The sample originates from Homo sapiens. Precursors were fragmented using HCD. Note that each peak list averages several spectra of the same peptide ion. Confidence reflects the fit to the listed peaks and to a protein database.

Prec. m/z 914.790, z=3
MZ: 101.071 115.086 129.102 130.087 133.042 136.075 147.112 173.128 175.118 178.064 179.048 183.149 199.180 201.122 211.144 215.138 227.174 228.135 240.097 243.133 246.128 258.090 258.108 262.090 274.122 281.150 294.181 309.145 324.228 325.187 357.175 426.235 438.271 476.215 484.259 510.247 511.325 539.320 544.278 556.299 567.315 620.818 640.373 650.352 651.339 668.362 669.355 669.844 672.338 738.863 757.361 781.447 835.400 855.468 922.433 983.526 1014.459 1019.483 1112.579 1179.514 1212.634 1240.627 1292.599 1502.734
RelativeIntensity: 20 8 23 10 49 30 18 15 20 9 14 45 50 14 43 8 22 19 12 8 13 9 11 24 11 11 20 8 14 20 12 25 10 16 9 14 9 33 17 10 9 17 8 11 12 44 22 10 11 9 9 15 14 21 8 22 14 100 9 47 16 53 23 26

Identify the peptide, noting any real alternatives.
LIQERSQQQEPLLC[+57.0215]PSYQSYFK, high, 99%

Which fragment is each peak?
1019.483 y8 | 1240.627 b10 | 199.180 a2 | 133.042 C(cam) immonium | 1179.514 y9 | 183.149 int PL-28 | 211.144 int PL | 136.075 Y immonium | 1502.734 y12 | 1292.599 y10 | 129.102 y1-18 | 983.526 b8 | 227.174 b2 | 855.468 b7 | 101.071 Q immonium | 294.181 y2 | 147.112 y1 | 544.278 y4 | 620.818 b10(2+) | 476.215 int PSYQ | 1212.634 a10 | 510.247 y8(2+) | 835.400 y6 | 324.228 int PLL | 246.128 int LC[+57.0215]-28 | 240.097 int QE-18 | 258.108 int QE | 274.122 int LC[+57.0215] | 672.338 y5 | 556.299 b9(2+) | 130.087 y1-17 | 258.090 int C[+57.0215]P | 484.259 int PLLC[+57.0215] | 640.373 b5 | 922.433 y7